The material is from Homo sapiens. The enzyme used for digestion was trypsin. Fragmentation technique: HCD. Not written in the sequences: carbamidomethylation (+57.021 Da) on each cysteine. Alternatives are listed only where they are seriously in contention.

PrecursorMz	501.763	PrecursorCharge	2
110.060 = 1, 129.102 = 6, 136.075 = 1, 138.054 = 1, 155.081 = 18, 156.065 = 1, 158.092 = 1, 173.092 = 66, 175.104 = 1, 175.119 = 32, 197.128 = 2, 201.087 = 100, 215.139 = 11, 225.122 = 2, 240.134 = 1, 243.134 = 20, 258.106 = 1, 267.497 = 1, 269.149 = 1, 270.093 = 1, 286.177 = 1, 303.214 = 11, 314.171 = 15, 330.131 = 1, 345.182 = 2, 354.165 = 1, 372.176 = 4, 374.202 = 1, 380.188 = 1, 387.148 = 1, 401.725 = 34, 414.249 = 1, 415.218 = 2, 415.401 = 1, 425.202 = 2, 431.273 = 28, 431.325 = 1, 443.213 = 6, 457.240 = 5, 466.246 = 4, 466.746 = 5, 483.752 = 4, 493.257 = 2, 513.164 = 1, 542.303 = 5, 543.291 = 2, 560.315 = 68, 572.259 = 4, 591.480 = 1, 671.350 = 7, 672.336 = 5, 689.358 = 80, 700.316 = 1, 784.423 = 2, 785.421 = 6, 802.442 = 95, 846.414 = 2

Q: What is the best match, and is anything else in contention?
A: AELEEQKR - 99%

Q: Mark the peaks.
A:
* 158.092 = y1-NH3
* 173.092 = a2
* 175.119 = y1
* 201.087 = b2
* 215.139 = internal-EL-CO
* 225.122 = internal-EL-H2O
* 243.134 = internal-EL
* 286.177 = a3
* 303.214 = y2
* 314.171 = b3
* 345.182 = y5++
* 354.165 = internal-ELE-H2O
* 372.176 = internal-ELE
* 387.148 = internal-EEQ
* 401.725 = y6++
* 414.249 = y3-NH3
* 415.218 = a4
* 425.202 = b4-H2O
* 431.273 = y3
* 443.213 = b4
* 457.240 = y7-H2O++
* 466.246 = y7++
* 466.746 = y7++ iso1
* 542.303 = y4-H2O
* 543.291 = y4-NH3
* 560.315 = y4
* 572.259 = b5
* 671.350 = y5-H2O
* 672.336 = y5-NH3
* 689.358 = y5
* 700.316 = b6
* 785.421 = y6-NH3
* 802.442 = y6

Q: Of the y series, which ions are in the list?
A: y1, y2, y3, y4, y5, y6 and y7.